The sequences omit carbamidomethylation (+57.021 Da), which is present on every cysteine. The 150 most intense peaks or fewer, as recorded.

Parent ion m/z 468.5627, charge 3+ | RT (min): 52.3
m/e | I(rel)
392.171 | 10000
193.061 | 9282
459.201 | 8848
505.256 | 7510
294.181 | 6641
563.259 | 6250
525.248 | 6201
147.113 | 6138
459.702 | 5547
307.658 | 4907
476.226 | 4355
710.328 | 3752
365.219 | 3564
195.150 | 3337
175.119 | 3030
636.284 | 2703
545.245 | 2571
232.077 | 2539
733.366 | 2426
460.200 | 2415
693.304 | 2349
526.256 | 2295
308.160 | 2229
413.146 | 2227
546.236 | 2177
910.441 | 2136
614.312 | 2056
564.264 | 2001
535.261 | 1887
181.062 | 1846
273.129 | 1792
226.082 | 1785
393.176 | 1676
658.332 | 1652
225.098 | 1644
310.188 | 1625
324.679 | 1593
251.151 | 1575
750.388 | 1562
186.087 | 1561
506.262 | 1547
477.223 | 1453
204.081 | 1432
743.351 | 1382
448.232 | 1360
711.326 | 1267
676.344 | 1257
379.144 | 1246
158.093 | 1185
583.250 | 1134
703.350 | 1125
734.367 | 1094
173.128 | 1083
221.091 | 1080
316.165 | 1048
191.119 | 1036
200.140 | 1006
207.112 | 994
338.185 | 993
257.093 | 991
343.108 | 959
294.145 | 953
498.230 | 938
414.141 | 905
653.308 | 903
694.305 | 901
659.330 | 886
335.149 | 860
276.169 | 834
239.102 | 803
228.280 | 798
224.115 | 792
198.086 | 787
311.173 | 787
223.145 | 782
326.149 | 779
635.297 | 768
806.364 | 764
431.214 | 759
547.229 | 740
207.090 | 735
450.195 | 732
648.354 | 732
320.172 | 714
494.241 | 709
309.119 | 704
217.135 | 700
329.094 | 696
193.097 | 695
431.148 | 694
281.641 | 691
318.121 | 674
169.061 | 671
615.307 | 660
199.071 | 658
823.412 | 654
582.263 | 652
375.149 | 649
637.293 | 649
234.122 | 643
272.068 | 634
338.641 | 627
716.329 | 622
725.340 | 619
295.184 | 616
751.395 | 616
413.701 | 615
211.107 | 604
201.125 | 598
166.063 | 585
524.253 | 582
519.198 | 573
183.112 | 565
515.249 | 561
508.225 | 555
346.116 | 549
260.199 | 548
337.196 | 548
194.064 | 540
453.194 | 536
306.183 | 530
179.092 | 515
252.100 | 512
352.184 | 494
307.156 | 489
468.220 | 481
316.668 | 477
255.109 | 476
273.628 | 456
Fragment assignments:
  147.113 y1
  294.181 y2
  365.219 y3
  183.112 y3(2+)
  525.248 y4
  653.308 y5
  710.328 y6
  823.412 y7
  910.441 y8
  524.253 y9(2+)
  494.241 b4
  276.169 y2-H2O
  508.225 y4-NH3
  636.284 y5-NH3
  693.304 y6-NH3
  515.249 y9-H2O(2+)
  226.082 b2-H2O
  476.226 b4-H2O
  563.259 b5-H2O
  676.344 b6-H2O
  733.366 b7-H2O
  431.214 b8-H2O(2+)
  346.116 int. GQC
  379.144 int. CAF
  459.201 int. LGQC
  295.184 y2 isotope
  460.200 int. LGQC isotope
  526.256 y4 isotope
  564.264 b5-H2O isotope
  637.293 y5-NH3 isotope
  694.305 y6-NH3 isotope
  711.326 y6 isotope
  734.367 b7-H2O isotope
Possible sequences:
#1 ENIHSLGQCAFK	0.99
Chemical formula: C60H94N18O19S | Calculated monoisotopic mass: 1402.6663 Da | Precursor mass error: -0.0 ppm | Explained intensity: 37% | Bond coverage: 9 of 11 | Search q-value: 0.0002 | Taxon: Bombyx mori | Residues whose order the peaks leave open: E1-I3

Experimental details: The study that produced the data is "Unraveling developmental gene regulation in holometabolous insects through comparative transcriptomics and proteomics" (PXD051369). Material from Bombyx mori was analysed. Developmental time course of the silkworm Bombyx mori covering egg, larval, pupal and adult stages, profiled by paired proteomics and 3' RNA-seq from the same whole-animal samples. Five pooled replicates per timepoint were measured by label-free single-shot proteomics to characterise stage-specific protein dynamics and compare them with transcripts and with Drosophila melanogaster. Conditions of this sample: material: whole animal; time: egg, freshly laid (white); stage: egg. The protease used was trypsin. Spectra were recorded on Orbitrap Exploris 480 using HCD fragmentation.